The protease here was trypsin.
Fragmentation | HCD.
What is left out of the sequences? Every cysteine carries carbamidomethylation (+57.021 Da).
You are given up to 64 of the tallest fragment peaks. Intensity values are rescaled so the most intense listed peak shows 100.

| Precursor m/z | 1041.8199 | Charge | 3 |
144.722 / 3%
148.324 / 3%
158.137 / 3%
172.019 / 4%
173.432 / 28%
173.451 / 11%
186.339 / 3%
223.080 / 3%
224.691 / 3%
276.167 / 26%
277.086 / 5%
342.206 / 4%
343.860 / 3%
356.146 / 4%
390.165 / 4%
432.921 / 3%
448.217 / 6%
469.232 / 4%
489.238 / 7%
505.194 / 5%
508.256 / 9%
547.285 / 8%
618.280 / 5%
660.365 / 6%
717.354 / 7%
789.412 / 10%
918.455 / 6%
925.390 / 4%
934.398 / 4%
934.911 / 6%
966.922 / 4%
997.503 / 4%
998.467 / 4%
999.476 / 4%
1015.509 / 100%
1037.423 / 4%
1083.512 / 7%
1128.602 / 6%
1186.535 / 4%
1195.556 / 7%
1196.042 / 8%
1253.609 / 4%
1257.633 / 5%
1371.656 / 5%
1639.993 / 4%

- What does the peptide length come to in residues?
  Residues: 27.

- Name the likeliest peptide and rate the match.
  LDLM(+15.99)EVQNPVTHDDENEIPEEIVGDTR - 0.99

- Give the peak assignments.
  y2 276.167
internal-M(+15.99)E 277.086
b3 342.206
internal-PEE 356.146
y4 448.217
internal-EIPE 469.232
b4 489.238
internal-DLM(+15.99)E 505.194
y9^2 508.256
y5 547.285
b5 618.280
y6 660.365
b6 717.354
y7 789.412
y8 918.455
b16-17^2 925.390
y9-18 997.503
y9-17 998.467
y9-17 M+1 999.476
y9 1015.509
y10 1128.602
y21-17^2 1195.556
y22^2 1253.609
y11 1257.633
y12 1371.656

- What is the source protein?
  4930527E24Rik protein (Gm14625, B7ZN82), residues 74 to 100.

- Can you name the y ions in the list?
  y2, y4, y5, y6, y7, y8, y9, y10, y11, y12 and y22.

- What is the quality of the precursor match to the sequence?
  The computed m/z is 1041.8189; the error is therefore +0.9 ppm.